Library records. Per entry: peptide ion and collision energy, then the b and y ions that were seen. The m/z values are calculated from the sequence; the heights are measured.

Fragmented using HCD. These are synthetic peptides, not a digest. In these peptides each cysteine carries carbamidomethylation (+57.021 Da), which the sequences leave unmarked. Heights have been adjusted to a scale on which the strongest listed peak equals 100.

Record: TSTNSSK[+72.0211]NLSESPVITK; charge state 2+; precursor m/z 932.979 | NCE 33
> 147.113: 37 = y1
> 189.087: 19 = b2
> 248.160: 77 = y2
> 361.245: 52 = y3
> 557.366: 72 = y5
> 644.398: 58 = y6
> 773.440: 31 = y7
> 860.472: 100 = y8
> 973.556: 47 = y9
> 1005.485: 13 = b9
> 1087.599: 66 = y10
> 1287.715: 21 = y11
> 1374.747: 46 = y12
> 1461.780: 24 = y13

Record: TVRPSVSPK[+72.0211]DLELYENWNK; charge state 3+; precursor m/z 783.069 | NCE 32
> 131.081: 4 = y2^2
> 147.113: 54 = y1
> 201.123: 56 = b2
> 261.156: 24 = y2
> 281.143: 31 = y4^2
> 357.224: 29 = b3
> 364.208: 2 = b7^2
> 447.235: 13 = y3
> 454.277: 2 = b4
> 483.738: 6 = y7^2
> 561.278: 37 = y4
> 570.306: 54 = b10^2
> 604.801: 3 = y9^2
> 626.848: 16 = b11^2
> 640.378: 28 = b6
> 662.314: 7 = y10^2
> 690.321: 29 = y5
> 691.370: 43 = b12^2
> 727.410: 100 = b7
> 810.899: 14 = y12^2
> 829.443: 29 = b14^2
> 853.384: 49 = y6
> 893.965: 22 = b15^2
> 950.986: 6 = b16^2
> 966.468: 20 = y7
> 1024.579: 8 = b9
> 1095.510: 48 = y8
> 1139.605: 24 = b10
> 1208.595: 4 = y9
> 1252.690: 7 = b11
> 1323.622: 11 = y10
> 1381.732: 11 = b12
> 1494.816: 5 = b13
> 1657.880: 4 = b14
> 1786.922: 7 = b15

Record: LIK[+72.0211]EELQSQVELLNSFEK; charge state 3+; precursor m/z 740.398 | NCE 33
> 147.113: 42 = y1
> 227.175: 43 = b2
> 276.155: 16 = y2
> 399.734: 19 = b6^2
> 423.224: 22 = y3
> 427.292: 38 = b3
> 510.256: 35 = y4
> 556.334: 10 = b4
> 620.843: 8 = b10^2
> 624.299: 61 = y5
> 685.364: 96 = b11^2
> 685.377: 96 = b5
> 737.383: 62 = y6
> 798.448: 53 = b13^2
> 798.461: 53 = b6
> 850.467: 47 = y7
> 926.519: 12 = b7
> 979.509: 100 = y8
> 1013.551: 11 = b8
> 1078.578: 76 = y9
> 1141.610: 12 = b9
> 1293.668: 19 = y11

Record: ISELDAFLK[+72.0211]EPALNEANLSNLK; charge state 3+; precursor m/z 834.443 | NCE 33
> 147.113: 9 = y1
> 201.123: 14 = b2
> 260.197: 7 = y2
> 330.166: 57 = b3
> 374.240: 18 = y3
> 443.250: 36 = b4
> 461.272: 51 = y4
> 545.295: 4 = b9^2
> 558.277: 10 = b5
> 574.356: 18 = y5
> 629.314: 14 = b6
> 642.351: 41 = y12^2
> 688.399: 35 = y6
> 706.873: 2 = y13^2
> 759.436: 54 = y7
> 776.383: 40 = b7
> 888.479: 38 = y8
> 889.467: 39 = b8
> 1002.521: 86 = y9
> 1089.583: 6 = b9
> 1115.605: 43 = y10
> 1186.643: 16 = y11
> 1218.625: 10 = b10
> 1283.695: 100 = y12
> 1386.715: 3 = b12
> 1412.738: 16 = y13
> 1612.854: 4 = y14
> 1613.842: 4 = b14